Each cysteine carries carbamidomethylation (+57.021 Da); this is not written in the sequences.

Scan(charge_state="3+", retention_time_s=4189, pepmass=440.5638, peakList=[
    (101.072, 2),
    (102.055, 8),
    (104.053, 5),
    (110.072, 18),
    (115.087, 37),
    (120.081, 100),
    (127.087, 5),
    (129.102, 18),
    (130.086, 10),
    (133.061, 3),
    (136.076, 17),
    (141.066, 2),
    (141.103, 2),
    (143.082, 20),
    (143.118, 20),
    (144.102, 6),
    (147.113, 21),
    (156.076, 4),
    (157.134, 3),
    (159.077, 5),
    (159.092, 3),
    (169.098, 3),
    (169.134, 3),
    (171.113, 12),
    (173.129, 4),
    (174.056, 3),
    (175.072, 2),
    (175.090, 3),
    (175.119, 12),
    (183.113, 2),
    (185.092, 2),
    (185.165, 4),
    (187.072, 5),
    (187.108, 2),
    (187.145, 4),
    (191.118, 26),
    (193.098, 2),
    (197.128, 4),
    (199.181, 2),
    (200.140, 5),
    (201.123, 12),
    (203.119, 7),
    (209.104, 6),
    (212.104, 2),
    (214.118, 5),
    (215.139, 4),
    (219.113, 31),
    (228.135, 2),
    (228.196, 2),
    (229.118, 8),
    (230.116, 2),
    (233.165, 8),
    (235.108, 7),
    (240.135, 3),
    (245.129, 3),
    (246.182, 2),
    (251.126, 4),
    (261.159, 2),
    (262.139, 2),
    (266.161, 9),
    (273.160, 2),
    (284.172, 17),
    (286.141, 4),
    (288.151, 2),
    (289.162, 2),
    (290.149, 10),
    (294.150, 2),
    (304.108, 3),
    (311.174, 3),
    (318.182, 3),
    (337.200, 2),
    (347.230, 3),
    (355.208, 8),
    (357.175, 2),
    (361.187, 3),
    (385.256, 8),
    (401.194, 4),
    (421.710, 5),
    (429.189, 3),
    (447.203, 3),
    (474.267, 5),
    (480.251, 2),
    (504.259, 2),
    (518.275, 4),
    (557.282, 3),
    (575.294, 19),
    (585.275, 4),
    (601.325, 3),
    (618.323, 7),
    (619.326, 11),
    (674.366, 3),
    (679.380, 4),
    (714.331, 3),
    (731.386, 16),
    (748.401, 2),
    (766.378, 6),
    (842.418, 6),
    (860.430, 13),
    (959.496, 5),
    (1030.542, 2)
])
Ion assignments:
| m/z | ion |
|---|---|
| 147.113 | y1 |
| 284.172 | y2 |
| 355.208 | y3 |
| 518.275 | y4 |
| 575.294 | y5 |
| 288.151 | y5++ |
| 674.366 | y6 |
| 731.386 | y7 |
| 860.430 | y8 |
| 959.496 | y9 |
| 480.251 | y9++ |
| 1030.542 | y10 |
| 143.082 | b2 |
| 290.149 | b3 |
| 361.187 | b4 |
| 129.102 | y1-H2O |
| 130.086 | y1-NH3 |
| 266.161 | y2-H2O |
| 337.200 | y3-H2O |
| 251.126 | y4-NH3++ |
| 842.418 | y8-H2O |
| 421.710 | y8-H2O++ |
| 115.087 | a2 |
| 143.118 | internal AV-CO |
| 159.077 | internal EG-CO |
| 171.113 | internal AV |
| 187.072 | internal EG |
| 191.118 | internal AF-CO |
| 201.123 | internal VE-CO |
| 209.104 | internal AH |
| 214.118 | internal GVG |
| 219.113 | internal AF |
| 229.118 | internal VE |
| 235.108 | internal YA |
| 286.141 | internal VEG |
| 318.182 | internal FAV |
| 357.175 | internal AVEG |
| 429.189 | internal GYAH |
| 102.055 | imm. E |
| 110.072 | imm. H |
| 120.081 | imm. F |
| 136.076 | imm. Y |
Top candidate: AAFAVEGVGYAHK
Match confidence: high
Mods: none | Calculated mass: 1318.6670 Da | Explained intensity: 71% | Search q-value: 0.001 | Protein match: Cytochrome b-c1 complex subunit 1, mitochondrial (ucr-1, P98080) | Location: 275-287 | Termini: one end was not made by the enzyme | Residues the ladder does not order: none

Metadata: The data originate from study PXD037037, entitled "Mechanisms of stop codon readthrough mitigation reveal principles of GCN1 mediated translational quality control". Organisms in this study: Caenorhabditis elegans and Homo sapiens. The enzyme used for digestion was trypsin. Setup: Q Exactive HF, HCD.